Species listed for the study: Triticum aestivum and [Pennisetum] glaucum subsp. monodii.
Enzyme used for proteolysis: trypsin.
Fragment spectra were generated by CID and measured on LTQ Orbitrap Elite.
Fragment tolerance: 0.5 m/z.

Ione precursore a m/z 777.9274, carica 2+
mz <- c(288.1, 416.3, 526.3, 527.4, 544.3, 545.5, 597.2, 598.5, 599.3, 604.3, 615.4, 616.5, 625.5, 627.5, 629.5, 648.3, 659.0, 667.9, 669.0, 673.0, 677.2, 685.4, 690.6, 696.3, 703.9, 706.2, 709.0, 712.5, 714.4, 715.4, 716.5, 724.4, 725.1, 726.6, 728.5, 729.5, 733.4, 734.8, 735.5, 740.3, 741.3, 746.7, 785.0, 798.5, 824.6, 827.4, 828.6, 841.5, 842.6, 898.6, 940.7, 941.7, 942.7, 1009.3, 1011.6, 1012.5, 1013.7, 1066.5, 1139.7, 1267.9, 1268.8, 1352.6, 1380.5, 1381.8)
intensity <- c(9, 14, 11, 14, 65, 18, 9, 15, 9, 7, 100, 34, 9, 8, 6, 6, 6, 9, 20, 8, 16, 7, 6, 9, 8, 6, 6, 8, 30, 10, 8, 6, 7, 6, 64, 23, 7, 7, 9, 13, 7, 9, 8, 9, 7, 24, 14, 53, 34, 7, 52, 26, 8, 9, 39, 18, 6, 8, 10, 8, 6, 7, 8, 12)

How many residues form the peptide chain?
Number of residues: 14.

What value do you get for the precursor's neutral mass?
Using (m/z − 1.00728) × 2, the mass is 1553.840 Da.

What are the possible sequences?
#1 AEDLDAVLLAQQLR, probability 99%

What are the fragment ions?
416.3 y3
615.4 y5
728.5 y6
841.5 y7
940.7 y8
714.4 b7
827.4 b8
1139.7 b11
1267.9 b12
527.4 y4-NH3
598.5 y5-NH3
824.6 y7-NH3
669.0 y12-H2O²⁺
526.3 b5-H2O
597.2 b6-H2O
696.3 b7-H2O
288.1 a3 or y2
544.3 y4 or b5
1011.6 b10 or y9
616.5 y5 isotope
715.4 b7 isotope
729.5 y6 isotope
828.6 b8 isotope
842.6 y7 isotope
941.7 y8 isotope
1268.8 b12 isotope